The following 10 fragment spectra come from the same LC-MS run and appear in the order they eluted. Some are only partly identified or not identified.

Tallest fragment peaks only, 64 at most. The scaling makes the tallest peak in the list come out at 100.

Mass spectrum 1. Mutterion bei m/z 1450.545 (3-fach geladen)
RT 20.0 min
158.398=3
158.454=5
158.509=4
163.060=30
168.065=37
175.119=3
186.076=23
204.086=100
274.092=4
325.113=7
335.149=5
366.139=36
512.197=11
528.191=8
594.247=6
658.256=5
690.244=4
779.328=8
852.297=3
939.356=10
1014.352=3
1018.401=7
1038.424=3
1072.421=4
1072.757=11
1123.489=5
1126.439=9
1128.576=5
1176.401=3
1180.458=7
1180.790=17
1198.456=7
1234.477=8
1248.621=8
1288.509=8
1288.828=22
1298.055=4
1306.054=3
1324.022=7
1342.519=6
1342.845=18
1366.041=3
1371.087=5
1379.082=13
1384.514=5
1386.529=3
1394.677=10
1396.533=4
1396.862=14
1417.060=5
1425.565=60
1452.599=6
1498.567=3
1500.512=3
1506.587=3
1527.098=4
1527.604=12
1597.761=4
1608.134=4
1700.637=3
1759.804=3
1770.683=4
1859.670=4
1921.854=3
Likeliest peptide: KENSSEIC[+57.0215]SNNGEC[+57.0215]VC[+57.0215]GQC[+57.0215]VC[+57.0215]R plus an N-glycan near 1703 Da; its composition is open [probable]
Peak identities: 175.119 y(1); 335.149 y(2); 594.247 y(4); 779.328 y(6); 939.356 y(7); 1038.424 y(8); 1198.456 y(9); 1384.514 y(11); 1498.567 y(12); 1859.670 y(15); 168.065 oxonium HexNAc-2H2O; 186.076 oxonium HexNAc-H2O; 204.086 oxonium HexNAc; 366.139 oxonium HexHexNAc; 528.191 oxonium Hex2HexNAc; 1072.421 Y3+++; 1126.439 Y4+++; 1180.458 Y5+++; 1324.022 Y0++; 1425.565 Y1++; 1527.098 Y2++; 1608.134 Y3++; 1072.757 Y3+++ iso1; 1180.790 Y5+++ iso1; 1527.604 Y2++ iso1

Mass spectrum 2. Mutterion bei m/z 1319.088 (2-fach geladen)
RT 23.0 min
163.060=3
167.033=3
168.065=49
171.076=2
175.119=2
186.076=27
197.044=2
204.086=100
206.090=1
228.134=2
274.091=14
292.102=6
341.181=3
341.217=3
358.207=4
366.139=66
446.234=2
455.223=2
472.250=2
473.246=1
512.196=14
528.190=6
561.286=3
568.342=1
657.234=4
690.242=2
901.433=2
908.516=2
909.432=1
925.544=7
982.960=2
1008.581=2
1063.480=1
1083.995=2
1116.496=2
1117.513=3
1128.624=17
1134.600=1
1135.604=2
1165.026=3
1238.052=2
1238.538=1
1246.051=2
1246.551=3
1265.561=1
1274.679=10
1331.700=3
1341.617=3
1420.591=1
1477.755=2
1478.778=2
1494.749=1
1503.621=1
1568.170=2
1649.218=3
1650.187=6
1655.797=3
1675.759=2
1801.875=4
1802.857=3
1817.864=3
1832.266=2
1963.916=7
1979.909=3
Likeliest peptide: LLNINPNK carrying about 1712 Da of N-glycan of unsettled composition [probable]
Peak identities: 358.207 y(3); 472.250 y(4); 341.217 b(3); 568.342 b(5); 341.181 y(3)-NH3; 455.223 y(4)-NH3; 168.065 oxonium HexNAc-2H2O; 186.076 oxonium HexNAc-H2O; 204.086 oxonium HexNAc; 366.139 oxonium HexHexNAc; 512.196 oxonium HexHexNAcFuc; 528.190 oxonium Hex2HexNAc; 909.432 Y5++; 925.544 Y0; 1128.624 Y1; 1274.679 Y1+Fuc; 1331.700 Y2; 1477.755 Y2+Fuc; 1655.797 Y4; 1817.864 Y5; 228.134 int(LN)

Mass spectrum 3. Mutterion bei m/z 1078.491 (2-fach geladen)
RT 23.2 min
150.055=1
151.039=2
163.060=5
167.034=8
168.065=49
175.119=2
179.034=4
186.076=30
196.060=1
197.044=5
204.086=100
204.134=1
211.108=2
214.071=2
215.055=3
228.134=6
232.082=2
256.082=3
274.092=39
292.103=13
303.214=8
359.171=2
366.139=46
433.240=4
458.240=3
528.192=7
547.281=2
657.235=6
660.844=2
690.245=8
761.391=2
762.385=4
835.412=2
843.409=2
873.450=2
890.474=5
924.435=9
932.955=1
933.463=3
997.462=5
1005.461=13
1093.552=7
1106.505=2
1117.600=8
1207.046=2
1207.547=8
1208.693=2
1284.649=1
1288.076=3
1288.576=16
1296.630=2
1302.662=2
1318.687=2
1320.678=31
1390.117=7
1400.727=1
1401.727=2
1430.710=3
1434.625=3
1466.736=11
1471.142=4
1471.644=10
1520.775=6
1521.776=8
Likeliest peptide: VQPFNVTQGK, glycosylated (about 1038 Da of glycan, composition uncertain) [probable]
Peak identities: 204.134 y(2); 433.240 y(4); 890.474 y(8); 228.134 b(2); 873.450 y(8)-NH3; 211.108 b(2)-NH3; 168.065 oxonium HexNAc-2H2O; 186.076 oxonium HexNAc-H2O; 204.086 oxonium HexNAc; 366.139 oxonium HexHexNAc; 528.192 oxonium Hex2HexNAc; 660.844 Y1++; 762.385 Y2++; 835.412 Y2+Fuc++; 843.409 Y3++; 924.435 Y4++; 1005.461 Y5++; 1117.600 Y0; 1320.678 Y1; 1466.736 Y1+Fuc; 359.171 int(PFN); 458.240 int(PFNV)

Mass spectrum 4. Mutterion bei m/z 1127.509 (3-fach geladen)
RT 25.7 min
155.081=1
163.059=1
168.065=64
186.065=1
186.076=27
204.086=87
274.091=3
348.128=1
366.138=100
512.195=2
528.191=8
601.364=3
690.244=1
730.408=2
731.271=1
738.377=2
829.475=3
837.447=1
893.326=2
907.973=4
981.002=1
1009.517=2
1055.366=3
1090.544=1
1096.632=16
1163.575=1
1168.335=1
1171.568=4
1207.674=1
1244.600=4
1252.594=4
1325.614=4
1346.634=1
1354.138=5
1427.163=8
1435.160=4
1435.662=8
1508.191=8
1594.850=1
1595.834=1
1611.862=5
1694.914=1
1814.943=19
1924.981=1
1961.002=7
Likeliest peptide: AN[+1768.6395]TTQPGIVEGGQVLK [probable]
Peak identities: 601.364 y(6); 730.408 y(7); 829.475 y(8); 1096.632 y(11); 1207.674 y(12)-NH3; 168.065 oxonium HexNAc-2H2O; 186.076 oxonium HexNAc-H2O; 204.086 oxonium HexNAc; 366.138 oxonium HexHexNAc; 512.195 oxonium HexHexNAcFuc; 528.191 oxonium Hex2HexNAc; 907.973 Y1++; 981.002 Y1+Fuc++; 1009.517 Y2++; 1090.544 Y3++; 1171.568 Y4++; 1252.594 Y5++; 1611.862 Y0; 1814.943 Y1; 1961.002 Y1+Fuc; 155.081 int(PG)

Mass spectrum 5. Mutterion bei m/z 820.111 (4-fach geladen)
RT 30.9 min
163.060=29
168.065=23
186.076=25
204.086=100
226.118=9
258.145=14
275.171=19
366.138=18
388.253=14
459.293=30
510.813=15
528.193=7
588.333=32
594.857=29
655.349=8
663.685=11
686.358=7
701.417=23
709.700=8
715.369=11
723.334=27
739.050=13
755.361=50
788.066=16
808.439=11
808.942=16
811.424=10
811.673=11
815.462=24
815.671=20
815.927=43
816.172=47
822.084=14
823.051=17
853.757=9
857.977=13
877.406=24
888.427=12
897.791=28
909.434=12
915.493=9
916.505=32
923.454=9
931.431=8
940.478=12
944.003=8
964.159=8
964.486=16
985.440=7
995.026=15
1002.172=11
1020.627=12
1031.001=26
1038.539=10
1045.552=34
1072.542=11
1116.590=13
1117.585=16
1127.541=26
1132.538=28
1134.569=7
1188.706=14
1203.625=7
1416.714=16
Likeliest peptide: N[+1216.4229]ESDKAPWPLSLPGC[+57.0215]PHR [probable]
Peak identities: 723.334 y(6); 923.454 y(8); 1416.714 y(12); 808.439 y(14)++; 168.065 oxonium HexNAc-2H2O; 186.076 oxonium HexNAc-H2O; 204.086 oxonium HexNAc; 366.138 oxonium HexHexNAc; 528.193 oxonium Hex2HexNAc; 755.361 Y1+++; 823.051 Y2+++; 1031.001 Y0++; 1132.538 Y1++; 808.942 y(14)++ iso1

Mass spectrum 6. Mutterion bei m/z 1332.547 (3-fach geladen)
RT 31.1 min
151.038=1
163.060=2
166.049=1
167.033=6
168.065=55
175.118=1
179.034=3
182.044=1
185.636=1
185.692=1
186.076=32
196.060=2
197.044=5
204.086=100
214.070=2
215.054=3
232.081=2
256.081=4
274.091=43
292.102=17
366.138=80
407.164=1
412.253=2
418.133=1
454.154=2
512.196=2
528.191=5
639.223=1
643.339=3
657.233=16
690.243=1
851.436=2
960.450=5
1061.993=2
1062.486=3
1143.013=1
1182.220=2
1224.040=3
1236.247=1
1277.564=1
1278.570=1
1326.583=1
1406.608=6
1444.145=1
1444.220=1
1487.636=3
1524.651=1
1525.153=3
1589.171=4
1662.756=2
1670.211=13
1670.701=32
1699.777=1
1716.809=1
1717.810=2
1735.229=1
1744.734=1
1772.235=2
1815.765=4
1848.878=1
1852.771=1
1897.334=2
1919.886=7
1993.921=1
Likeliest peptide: unknown

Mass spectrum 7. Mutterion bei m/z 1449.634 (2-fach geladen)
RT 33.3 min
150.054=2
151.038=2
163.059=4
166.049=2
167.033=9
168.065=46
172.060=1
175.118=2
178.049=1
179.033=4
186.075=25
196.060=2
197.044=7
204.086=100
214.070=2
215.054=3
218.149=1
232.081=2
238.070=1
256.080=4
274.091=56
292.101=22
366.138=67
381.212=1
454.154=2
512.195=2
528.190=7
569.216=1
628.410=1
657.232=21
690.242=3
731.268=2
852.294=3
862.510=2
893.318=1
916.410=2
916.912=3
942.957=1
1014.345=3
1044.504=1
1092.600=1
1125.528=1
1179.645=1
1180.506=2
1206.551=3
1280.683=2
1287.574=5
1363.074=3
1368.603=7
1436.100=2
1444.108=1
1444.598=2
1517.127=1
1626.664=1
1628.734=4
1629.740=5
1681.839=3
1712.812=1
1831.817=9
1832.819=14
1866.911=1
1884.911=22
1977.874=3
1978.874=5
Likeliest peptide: TANDTSTEAYNLLLR, glycosylated (about 1216 Da of glycan, composition uncertain) [probable]
Peak identities: 175.118 y(1); 628.410 y(5); 862.510 y(7); 1092.600 y(9); 1280.683 y(11); 168.065 oxonium HexNAc-2H2O; 186.075 oxonium HexNAc-H2O; 204.086 oxonium HexNAc; 366.138 oxonium HexHexNAc; 528.190 oxonium Hex2HexNAc; 942.957 Y1++; 1044.504 Y2++; 1125.528 Y3++; 1206.551 Y4++; 1287.574 Y5++; 1681.839 Y0; 1884.911 Y1

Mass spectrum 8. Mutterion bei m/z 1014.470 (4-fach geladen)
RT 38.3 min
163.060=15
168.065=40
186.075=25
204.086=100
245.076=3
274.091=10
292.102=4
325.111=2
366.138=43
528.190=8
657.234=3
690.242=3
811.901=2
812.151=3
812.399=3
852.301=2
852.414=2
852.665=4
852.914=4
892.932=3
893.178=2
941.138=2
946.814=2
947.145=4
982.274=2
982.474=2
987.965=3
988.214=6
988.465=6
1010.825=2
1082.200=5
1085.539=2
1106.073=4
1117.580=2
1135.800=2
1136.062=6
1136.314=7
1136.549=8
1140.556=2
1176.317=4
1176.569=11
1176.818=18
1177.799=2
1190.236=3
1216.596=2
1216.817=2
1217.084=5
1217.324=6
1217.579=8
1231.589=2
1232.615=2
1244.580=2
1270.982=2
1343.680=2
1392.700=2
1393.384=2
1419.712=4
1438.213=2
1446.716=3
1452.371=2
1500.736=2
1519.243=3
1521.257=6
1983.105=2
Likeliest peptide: no reliable match

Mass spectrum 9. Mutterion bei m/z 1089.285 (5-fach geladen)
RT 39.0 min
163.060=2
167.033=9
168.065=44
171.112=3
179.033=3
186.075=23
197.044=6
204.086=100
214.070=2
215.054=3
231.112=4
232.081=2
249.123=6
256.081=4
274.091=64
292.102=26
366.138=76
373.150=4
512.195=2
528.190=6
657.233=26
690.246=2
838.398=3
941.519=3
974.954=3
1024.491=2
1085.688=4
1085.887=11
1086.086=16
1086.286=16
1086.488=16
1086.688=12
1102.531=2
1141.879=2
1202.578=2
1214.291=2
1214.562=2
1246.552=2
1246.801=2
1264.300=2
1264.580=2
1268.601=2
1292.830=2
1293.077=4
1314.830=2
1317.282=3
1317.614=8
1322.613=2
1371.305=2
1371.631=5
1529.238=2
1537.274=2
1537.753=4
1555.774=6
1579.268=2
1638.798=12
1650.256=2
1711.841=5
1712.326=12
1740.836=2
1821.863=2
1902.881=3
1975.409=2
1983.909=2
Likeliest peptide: no confident match

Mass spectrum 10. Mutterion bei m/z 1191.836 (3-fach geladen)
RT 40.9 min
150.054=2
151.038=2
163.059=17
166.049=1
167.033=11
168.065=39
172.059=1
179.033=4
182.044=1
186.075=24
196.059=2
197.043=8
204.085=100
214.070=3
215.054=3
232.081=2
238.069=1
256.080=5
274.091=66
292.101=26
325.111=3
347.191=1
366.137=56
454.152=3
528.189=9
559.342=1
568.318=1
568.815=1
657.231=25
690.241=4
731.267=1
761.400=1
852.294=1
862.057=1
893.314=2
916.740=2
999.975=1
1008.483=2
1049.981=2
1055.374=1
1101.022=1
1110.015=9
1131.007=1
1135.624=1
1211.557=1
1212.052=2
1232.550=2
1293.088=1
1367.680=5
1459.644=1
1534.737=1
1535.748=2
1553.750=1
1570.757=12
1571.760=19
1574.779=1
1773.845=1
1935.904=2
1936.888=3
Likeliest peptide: NMTLFSDLVAEK plus an N-glycan near 2206 Da; its composition is open [probable]
Peak identities: 347.191 y(3); 559.342 y(5); 761.400 y(7); 168.065 oxonium HexNAc-2H2O; 186.075 oxonium HexNAc-H2O; 204.085 oxonium HexNAc; 274.091 oxonium NeuAc-H2O; 292.101 oxonium NeuAc; 366.137 oxonium HexHexNAc; 528.189 oxonium Hex2HexNAc; 657.231 oxonium HexHexNAcNeuAc; 1367.680 Y0; 1570.757 Y1; 1773.845 Y2; 1935.904 Y3; 1571.760 Y1 iso1

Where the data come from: Proteins were proteolysed with trypsin. The spectra were recorded with HCD fragmentation.